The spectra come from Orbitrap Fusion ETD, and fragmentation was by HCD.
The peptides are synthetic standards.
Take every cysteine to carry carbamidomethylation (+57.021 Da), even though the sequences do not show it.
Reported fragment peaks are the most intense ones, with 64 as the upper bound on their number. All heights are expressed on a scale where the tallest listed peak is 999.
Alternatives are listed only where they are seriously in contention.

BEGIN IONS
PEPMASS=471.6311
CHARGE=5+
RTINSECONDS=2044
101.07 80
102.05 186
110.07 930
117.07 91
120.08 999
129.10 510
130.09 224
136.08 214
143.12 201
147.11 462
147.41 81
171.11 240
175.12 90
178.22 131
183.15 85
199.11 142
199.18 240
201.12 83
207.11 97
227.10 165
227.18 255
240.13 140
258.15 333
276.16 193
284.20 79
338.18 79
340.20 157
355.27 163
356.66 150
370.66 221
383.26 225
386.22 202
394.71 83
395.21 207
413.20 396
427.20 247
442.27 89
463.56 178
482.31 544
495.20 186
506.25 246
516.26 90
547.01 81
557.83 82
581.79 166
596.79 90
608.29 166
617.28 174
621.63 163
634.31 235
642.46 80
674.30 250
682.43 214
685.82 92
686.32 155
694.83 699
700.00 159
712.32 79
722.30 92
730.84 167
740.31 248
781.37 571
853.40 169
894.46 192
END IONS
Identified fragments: 147.11 is y1 +K, 276.16 is y2 +E, 506.25 is y4 +TE, 634.31 is y5 +Q, 781.37 is y6 +F, 894.46 is y7 +I, 516.26 is y8^2+ +H, 581.79 is y9^2+ +M, 694.83 is y11^2+ +PE, 463.56 is y11^3+, 621.63 is y15^3+, 171.11 is b2 +LG, 258.15 is b3 +S, 853.40 is b8, 427.20 is b8^2+, 596.79 is b11^2+ +LPE, 730.84 is b13^2+ +MH, 129.10 is y1-H2O, 130.09 is y1-NH3, 617.28 is y5-NH3, 685.82 is y11-H2O^2+, 686.32 is y11-NH3^2+, 240.13 is b3-H2O, 143.12 is a2, 199.11 is int(PE-CO), 227.10 is int(PE), 338.18 is int(SHL), 495.20 is int(PEMH), 608.29 is int(PEMHI), 101.07 is Imm-Q, 102.05 is Imm-E, 110.07 is Imm-H, 120.08 is Imm-F
Peptide matches:
#1 LGSSFHSHLPEMHIFQTEEK: 99%
Elemental formula: C105H156N28O32S
Calculated monoisotopic mass: 2353.1161 Da
Precursor mass error: +1.3 ppm
Explained intensity: 63%
Stretches of unproven order: L1-G2, S4-F5, H6-H8, P10-E11, T17-E18